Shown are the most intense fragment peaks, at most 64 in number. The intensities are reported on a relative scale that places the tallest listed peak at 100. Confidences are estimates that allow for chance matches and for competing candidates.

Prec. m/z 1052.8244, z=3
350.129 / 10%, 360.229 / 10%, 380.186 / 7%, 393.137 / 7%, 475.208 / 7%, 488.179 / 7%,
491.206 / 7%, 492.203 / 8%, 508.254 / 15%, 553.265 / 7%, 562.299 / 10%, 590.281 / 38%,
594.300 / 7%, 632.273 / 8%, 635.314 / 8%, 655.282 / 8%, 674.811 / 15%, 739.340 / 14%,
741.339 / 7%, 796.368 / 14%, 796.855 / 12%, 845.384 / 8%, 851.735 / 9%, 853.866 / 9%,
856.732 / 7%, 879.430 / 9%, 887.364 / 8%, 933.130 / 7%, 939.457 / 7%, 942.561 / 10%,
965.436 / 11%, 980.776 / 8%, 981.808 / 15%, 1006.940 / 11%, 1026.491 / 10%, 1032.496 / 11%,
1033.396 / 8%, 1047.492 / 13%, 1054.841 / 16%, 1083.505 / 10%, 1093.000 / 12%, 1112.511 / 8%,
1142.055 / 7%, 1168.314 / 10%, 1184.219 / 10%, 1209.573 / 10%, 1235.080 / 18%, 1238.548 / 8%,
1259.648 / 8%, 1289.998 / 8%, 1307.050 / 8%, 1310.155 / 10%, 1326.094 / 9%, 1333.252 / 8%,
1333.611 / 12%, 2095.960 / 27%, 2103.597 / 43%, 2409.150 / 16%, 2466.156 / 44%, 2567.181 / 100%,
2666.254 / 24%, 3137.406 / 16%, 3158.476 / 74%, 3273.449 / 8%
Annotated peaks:
508.254: y9++
674.811: y12++ +AFD
739.340: y13++ +Q(+0.98)
796.368: y14++ +N
2409.150: y21
2466.156: y22 +G
2567.181: y23 +T
2666.254: y24 +V
1333.611: y24++
491.206: b4
590.281: b5 +V
1209.573: b11
1112.511: y10-H2O
965.436: y17-H2O++
845.384: b8-NH3
Assignment: VDEFVTGNLSFDQINQ(+0.98)AFDLMHSGDSIR (0.70); else VDEFVTGNLSFDQIN(+0.98)QAFDLMHSGDSIR (0.10); else VDEFVTGN(+0.98)LSFDQINQAFDLMHSGDSIR (0.05)
Protein match: Alcohol dehydrogenase class-3 (Adh5, P28474) | Location: 342-369 | Taxon: Mus musculus

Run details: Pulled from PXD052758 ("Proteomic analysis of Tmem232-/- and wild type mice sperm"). Sample source (organism): Mus musculus. Experimental condition: material: sperm from caudal epididymis; time: 8 weeks old; multiplexed genotypes: Tmem232 knockout and wild type. Proteolytic enzyme: trypsin. The measurements were made on timsTOF Pro. Charge deconvolution was applied to those fragments whose charge was readable.